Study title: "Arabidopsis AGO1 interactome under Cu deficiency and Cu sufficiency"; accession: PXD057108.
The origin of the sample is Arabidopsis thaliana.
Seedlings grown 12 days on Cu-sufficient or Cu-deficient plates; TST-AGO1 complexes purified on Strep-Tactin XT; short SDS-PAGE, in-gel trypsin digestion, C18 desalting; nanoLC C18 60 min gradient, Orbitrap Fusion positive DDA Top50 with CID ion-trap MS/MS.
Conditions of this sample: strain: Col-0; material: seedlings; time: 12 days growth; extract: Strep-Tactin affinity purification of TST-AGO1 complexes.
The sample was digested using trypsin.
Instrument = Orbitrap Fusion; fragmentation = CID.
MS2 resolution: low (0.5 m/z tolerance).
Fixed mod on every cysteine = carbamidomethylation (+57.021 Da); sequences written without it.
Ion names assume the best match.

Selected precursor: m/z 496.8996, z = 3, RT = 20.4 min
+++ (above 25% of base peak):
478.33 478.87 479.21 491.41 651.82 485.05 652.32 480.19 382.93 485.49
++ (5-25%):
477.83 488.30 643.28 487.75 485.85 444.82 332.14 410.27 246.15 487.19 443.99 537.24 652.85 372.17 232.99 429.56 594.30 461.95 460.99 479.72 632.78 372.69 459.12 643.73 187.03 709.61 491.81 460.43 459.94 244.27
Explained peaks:
  372.17 y(7)++
  651.82 y(12)++
  709.61 y(13)++ +D
  187.03 b(2) +AD
  537.24 b(11)++ or y(10)++
Putative peptide: ADDNSQDGRGGLQR, 0.99
Theoretical neutral mass: 1487.6713 Da
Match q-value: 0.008
Residues whose order the peaks leave open: D3-D7, G8-R14